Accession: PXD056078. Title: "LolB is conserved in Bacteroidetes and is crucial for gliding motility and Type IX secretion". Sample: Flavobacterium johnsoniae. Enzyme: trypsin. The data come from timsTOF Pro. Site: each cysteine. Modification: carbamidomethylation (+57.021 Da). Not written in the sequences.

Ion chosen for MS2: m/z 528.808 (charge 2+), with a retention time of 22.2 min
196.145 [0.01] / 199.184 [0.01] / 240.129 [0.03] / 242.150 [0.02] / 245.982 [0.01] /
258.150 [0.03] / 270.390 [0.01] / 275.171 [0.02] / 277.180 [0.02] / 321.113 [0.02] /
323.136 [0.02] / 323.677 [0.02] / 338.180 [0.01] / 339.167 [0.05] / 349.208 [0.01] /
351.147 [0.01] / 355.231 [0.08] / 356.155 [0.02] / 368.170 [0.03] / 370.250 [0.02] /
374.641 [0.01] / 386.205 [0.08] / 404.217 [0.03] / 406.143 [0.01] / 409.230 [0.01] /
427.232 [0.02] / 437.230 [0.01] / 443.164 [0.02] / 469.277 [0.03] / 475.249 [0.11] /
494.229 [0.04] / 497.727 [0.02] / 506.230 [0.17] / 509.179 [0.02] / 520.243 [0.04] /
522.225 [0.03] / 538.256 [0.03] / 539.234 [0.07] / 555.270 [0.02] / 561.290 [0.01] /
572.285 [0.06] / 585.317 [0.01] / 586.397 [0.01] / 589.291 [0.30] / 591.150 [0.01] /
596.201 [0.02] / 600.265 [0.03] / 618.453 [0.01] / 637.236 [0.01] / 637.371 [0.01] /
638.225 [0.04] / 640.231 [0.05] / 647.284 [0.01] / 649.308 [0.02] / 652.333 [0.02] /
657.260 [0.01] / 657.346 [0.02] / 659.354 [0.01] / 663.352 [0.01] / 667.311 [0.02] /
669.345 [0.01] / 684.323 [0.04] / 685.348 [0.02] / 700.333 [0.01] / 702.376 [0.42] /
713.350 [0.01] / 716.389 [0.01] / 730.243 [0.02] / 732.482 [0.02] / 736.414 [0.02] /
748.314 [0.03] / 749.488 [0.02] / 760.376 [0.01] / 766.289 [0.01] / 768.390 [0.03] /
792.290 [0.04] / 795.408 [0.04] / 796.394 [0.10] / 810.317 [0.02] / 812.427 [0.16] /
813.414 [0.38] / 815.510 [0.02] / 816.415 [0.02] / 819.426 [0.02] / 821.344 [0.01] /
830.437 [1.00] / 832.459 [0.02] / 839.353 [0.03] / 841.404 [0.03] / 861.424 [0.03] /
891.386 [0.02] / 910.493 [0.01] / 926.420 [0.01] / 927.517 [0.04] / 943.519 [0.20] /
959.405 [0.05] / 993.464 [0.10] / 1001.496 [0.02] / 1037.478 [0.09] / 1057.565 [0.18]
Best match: IIQINAEQK
Posterior probability: 0.99
Mods: none
Theoretical neutral mass: 1055.5975 Da
Matched intensity: 55%
Protein: Ligand-binding SRPBCC domain-containing protein (SAMN05444388_10342, A0A1M7E1F1)
Location: 159-167
Taxon: Flavobacterium johnsoniae
Labelled peaks: y7 = 830.437, y6 = 702.376, y7-NH3 = 813.414, y5 = 589.291, y8 = 943.519, y7-H2O = 812.427, y4 = 475.249, b3 = 355.231, y3-H2O = 386.205, y3 = 404.217, internal IQIN = 469.277, internal IQ = 242.150, internal QINA = 427.232, y6-NH3 = 685.348, y2 = 275.171, b8 = 910.493